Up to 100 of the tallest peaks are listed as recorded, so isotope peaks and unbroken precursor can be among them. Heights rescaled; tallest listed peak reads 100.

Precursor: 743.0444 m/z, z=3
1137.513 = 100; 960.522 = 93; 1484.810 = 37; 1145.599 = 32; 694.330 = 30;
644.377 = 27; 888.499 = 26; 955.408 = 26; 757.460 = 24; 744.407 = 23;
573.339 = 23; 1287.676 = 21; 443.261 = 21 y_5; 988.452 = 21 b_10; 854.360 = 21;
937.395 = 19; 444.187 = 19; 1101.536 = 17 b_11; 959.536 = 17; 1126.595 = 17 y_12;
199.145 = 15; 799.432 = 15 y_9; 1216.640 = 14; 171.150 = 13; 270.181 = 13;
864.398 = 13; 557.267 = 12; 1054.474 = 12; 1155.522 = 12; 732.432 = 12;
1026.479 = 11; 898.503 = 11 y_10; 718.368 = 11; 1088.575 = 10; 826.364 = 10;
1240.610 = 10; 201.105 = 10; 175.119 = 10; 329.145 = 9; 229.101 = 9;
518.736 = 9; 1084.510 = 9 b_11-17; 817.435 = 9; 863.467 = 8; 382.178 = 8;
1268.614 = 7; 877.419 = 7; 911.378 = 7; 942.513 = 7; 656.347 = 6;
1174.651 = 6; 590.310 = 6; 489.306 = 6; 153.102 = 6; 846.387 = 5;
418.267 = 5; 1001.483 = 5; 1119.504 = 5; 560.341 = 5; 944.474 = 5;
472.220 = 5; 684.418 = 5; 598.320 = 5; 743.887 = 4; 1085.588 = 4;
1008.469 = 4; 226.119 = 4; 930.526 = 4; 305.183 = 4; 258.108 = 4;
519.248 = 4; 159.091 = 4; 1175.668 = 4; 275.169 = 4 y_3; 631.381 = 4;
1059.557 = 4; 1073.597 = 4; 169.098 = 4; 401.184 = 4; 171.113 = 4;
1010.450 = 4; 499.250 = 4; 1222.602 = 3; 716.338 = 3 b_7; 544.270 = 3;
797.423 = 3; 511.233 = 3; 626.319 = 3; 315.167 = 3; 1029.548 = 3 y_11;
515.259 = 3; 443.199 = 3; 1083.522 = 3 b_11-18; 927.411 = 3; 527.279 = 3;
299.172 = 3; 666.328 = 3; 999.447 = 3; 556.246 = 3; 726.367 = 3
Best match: SGAYVHTSGQLPMVDGALPAAGK
Confidence: 0.90
Modifications: none | Mass error: +0.5 ppm | Protein's organism: Streptomyces rimosus | Residues the ladder does not order: S1-T7, S8-Q10, D15-L18, P19-A20, A21-K23

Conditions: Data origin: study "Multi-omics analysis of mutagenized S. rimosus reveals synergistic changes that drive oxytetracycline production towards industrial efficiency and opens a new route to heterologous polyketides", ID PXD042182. Source species: Streptomyces rimosus subsp. rimosus. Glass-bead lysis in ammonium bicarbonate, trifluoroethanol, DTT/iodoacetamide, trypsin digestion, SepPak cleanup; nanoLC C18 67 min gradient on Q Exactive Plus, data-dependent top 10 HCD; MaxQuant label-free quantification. Sample conditions: material: cells. Proteins were digested with trypsin. Processing: isotope clusters collapsed and converted to charge 1; other peaks left as measured.